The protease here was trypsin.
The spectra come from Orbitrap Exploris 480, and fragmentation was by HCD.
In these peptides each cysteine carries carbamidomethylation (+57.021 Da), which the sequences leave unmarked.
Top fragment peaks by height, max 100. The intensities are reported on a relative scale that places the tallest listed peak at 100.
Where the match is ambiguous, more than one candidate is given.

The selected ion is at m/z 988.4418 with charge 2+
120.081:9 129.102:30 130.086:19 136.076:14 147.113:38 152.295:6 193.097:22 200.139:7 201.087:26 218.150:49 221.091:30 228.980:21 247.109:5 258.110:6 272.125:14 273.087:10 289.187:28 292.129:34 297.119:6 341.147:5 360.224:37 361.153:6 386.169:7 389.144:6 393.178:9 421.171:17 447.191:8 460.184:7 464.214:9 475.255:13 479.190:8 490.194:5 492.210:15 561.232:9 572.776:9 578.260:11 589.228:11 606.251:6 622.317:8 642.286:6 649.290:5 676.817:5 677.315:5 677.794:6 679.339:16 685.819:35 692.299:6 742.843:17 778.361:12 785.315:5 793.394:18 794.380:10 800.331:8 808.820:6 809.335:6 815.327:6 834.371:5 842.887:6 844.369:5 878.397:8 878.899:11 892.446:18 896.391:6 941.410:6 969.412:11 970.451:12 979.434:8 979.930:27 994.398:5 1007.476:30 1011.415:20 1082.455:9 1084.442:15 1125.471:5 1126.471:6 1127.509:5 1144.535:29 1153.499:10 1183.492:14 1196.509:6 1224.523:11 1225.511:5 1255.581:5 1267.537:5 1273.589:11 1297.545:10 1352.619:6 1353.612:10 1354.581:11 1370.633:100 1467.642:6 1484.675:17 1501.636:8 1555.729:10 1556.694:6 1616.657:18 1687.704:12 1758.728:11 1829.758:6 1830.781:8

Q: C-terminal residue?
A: It is lysine (K).

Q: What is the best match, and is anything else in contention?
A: {"GYAEANPEHDVNGFDAAAK": 0.99}

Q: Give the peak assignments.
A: 1370.633 = y13; 218.150 = y2; 147.113 = y1; 360.224 = y4; 685.819 = y13^2; 292.129 = b3; 221.091 = b2; 1007.476 = y10; 129.102 = y1-H2O; 1144.535 = y11; 289.187 = y3; 979.930 = prec-NH3^2; 201.087 = int. AE; 193.097 = a2; 130.086 = y1-NH3; 892.446 = y9; 793.394 = y8; 1616.657 = b15; 1484.675 = y14; 742.843 = y14^2; 421.171 = b4; 679.339 = y7; 492.210 = b5; 1084.442 = b10; 136.076 = immonium Y; 272.125 = int. AEA; 1183.492 = b11; 475.255 = y5; 778.361 = y15^2; 1687.704 = b16; 578.260 = a6; 1273.589 = y12; 1758.728 = b17; 1354.581 = b13; 589.228 = b6-NH3; 969.412 = b9; 878.899 = y17^2+i; 1353.612 = y13-NH3; 1297.545 = b12; 1555.729 = y15; 464.214 = a5; 572.776 = y11^2; 120.081 = immonium F; 393.178 = a4; 878.397 = y17^2; 622.317 = y6; 1501.636 = b14; 979.434 = prec-H2O^2; 800.331 = b15-NH3^2; 479.190 = int. PEHD; 386.169 = int. AEAN; 200.139 = y2-H2O; 692.299 = int. PEHDVN; 842.887 = y16^2; 606.251 = b6; 1829.758 = b18; 808.820 = b15^2; 1352.619 = y13-H2O; 941.410 = a9; 258.110 = int. DAA; 677.794 = b13^2; 815.327 = b8-NH3; 1467.642 = y14-NH3; 677.315 = y13-NH3^2; 1255.581 = y12-H2O; 1127.509 = y11-NH3; 676.817 = y13-H2O^2; 341.147 = int. NPE; 834.371 = y16-NH3^2

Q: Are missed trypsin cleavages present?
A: Zero.

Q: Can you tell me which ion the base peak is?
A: m/z 1370.633: y13, the last 13 residues (PEHDVNGFDAAAK), charge 1+.

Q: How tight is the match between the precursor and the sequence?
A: Calculated m/z 988.4427 implies an error of -0.9 ppm.